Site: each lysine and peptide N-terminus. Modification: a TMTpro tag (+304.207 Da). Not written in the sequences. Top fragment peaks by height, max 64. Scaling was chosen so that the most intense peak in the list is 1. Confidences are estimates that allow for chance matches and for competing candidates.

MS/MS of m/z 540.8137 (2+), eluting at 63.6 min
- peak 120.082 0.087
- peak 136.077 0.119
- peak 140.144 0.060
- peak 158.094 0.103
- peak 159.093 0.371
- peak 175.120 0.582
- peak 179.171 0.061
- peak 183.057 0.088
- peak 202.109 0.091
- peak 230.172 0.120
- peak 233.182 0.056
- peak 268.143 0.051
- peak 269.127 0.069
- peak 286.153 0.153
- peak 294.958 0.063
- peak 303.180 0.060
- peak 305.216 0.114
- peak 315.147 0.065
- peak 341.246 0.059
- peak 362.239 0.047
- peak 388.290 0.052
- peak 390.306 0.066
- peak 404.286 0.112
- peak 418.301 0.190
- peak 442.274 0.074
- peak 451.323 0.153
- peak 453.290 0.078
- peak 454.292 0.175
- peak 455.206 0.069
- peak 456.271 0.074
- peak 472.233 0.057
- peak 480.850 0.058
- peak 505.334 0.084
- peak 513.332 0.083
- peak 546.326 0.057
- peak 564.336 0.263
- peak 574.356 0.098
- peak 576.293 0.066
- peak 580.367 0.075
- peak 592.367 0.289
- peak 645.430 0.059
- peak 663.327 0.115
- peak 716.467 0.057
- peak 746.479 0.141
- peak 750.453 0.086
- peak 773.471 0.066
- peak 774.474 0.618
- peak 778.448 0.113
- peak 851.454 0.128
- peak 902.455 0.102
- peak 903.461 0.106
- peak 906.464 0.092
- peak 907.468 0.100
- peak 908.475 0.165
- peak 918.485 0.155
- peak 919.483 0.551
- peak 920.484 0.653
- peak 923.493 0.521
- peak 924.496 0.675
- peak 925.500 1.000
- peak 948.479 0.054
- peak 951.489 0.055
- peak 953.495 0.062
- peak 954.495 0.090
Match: LSSGAWR
Assignment confidence: moderate, 80%
Observed mass: 1079.613 Da
Fragment matches:
- peak 120.082 0.087 none
- peak 136.077 0.119 none
- peak 140.144 0.060 none
- peak 158.094 0.103 y1-NH3
- peak 159.093 0.371 imm. W
- peak 175.120 0.582 y1
- peak 179.171 0.061 none
- peak 183.057 0.088 none
- peak 202.109 0.091 none
- peak 230.172 0.120 none
- peak 233.182 0.056 none
- peak 268.143 0.051 none
- peak 269.127 0.069 none
- peak 286.153 0.153 none
- peak 294.958 0.063 none
- peak 303.180 0.060 none
- peak 305.216 0.114 cleaved tag
- peak 315.147 0.065 none
- peak 341.246 0.059 none
- peak 362.239 0.047 none
- peak 388.290 0.052 none
- peak 390.306 0.066 a1
- peak 404.286 0.112 none
- peak 418.301 0.190 b1
- peak 442.274 0.074 none
- peak 451.323 0.153 none
- peak 453.290 0.078 none
- peak 454.292 0.175 none
- peak 455.206 0.069 none
- peak 456.271 0.074 none
- peak 472.233 0.057 y4-NH3
- peak 480.850 0.058 none
- peak 505.334 0.084 b2
- peak 513.332 0.083 none
- peak 546.326 0.057 none
- peak 564.336 0.263 none
- peak 574.356 0.098 b3-H2O
- peak 576.293 0.066 y5
- peak 580.367 0.075 none
- peak 592.367 0.289 b3
- peak 645.430 0.059 none
- peak 663.327 0.115 y6
- peak 716.467 0.057 none
- peak 746.479 0.141 none
- peak 750.453 0.086 none
- peak 773.471 0.066 none
- peak 774.474 0.618 none
- peak 778.448 0.113 none
- peak 851.454 0.128 none
- peak 902.455 0.102 none
- peak 903.461 0.106 none
- peak 906.464 0.092 none
- peak 907.468 0.100 none
- peak 908.475 0.165 none
- peak 918.485 0.155 none
- peak 919.483 0.551 none
- peak 920.484 0.653 none
- peak 923.493 0.521 none
- peak 924.496 0.675 none
- peak 925.500 1.000 none
- peak 948.479 0.054 none
- peak 951.489 0.055 none
- peak 953.495 0.062 none
- peak 954.495 0.090 none

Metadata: The analysed material came from Mus musculus. Sample details: run type: fraction series; material: hippocampus; fraction: 9. The proteins had been digested by trypsin. Mass spectrometer: Orbitrap Exploris 480. Fragmentation method: HCD.